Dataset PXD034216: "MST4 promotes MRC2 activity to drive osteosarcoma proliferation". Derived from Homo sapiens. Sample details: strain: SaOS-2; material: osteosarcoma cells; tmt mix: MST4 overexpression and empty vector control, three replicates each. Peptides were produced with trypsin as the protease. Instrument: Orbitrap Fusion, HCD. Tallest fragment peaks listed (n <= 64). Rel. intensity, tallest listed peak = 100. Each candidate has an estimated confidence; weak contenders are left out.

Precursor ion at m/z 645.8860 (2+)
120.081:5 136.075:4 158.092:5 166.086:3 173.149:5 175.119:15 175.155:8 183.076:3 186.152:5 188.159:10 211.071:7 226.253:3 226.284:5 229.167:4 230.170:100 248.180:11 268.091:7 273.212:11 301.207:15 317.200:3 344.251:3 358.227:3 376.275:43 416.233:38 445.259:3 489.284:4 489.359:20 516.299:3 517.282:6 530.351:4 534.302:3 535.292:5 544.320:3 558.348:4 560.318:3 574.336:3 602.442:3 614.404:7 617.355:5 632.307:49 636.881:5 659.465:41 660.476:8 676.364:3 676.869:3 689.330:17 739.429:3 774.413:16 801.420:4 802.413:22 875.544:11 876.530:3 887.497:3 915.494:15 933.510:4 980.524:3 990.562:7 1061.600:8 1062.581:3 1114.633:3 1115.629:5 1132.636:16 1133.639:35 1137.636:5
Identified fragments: 376.28 = y1, 489.36 = y2, 602.44 = y3, 659.47 = y4, 875.54 = y6, 990.56 = y7, 301.21 = b1, 416.23 = b2, 517.28 = b3, 632.31 = b4, 689.33 = b5, 802.41 = b6, 915.49 = b7, 273.21 = a1, 489.28 = a3, 774.41 = a6, 887.50 = a7, 636.88 = prec-H2O++, 230.17 = intact tag
Peptide matches:
- [TMT6plex]-ADTN[Deamidated]GIIK[TMT6plex]	very high, 99%
Mods: a TMT 6/10/11-plex tag on the N-terminus, deamidation on N4 and a TMT 6/10/11-plex tag on K8
Molecular formula: C51[13C]8H101N11[15N]2O18
Theoretical neutral mass: 1289.7597 Da
Error: -1.7 ppm
Cleavages seen: 7 of 7
Neutral mass: 1289.757 Da
Order taken from the database: none